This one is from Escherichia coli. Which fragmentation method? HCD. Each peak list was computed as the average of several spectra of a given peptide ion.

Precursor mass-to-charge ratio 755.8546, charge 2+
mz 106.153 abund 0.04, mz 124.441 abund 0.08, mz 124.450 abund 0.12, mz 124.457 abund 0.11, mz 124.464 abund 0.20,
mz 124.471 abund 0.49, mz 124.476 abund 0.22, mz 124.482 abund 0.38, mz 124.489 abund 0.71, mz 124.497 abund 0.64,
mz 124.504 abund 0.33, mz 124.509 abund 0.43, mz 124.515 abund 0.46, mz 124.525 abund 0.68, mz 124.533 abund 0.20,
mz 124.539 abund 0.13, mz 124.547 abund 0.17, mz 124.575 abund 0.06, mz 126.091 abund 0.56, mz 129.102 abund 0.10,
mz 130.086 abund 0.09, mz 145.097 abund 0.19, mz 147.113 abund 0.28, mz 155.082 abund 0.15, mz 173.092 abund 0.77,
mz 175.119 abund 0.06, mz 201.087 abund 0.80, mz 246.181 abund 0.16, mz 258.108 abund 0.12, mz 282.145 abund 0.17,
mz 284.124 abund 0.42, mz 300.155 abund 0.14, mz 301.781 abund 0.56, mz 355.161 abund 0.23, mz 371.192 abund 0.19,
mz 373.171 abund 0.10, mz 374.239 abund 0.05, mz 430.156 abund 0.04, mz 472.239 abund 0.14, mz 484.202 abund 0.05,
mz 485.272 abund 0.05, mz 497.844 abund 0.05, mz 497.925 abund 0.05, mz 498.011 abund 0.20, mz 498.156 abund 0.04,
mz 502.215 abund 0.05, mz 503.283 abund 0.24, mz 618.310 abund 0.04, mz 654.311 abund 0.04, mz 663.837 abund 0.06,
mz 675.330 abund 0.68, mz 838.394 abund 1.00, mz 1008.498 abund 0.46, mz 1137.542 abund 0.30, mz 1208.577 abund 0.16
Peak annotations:
y1: 147.113
y2: 246.181
y3: 374.239
y4: 503.283
y5: 618.310
y6: 675.330
y7: 838.394
b2: 201.087
b4: 373.171
b5: 502.215
y1-H2O: 129.102
y1-NH3: 130.086
y4-H2O: 485.272
b3-H2O: 284.124
b4-H2O: 355.161
b5-H2O: 484.202
a2: 173.092
GDEQ internal: 430.156
Suggested sequence: AETAEK(carb)YGDEQVK (99%)
PTMs: carbamylation on K6
Chemical formula: C63H99N17O26
Calculated mass: 1509.6947 Da
Intensity explained: 36%
Backbone bonds with an ion: 10 of 12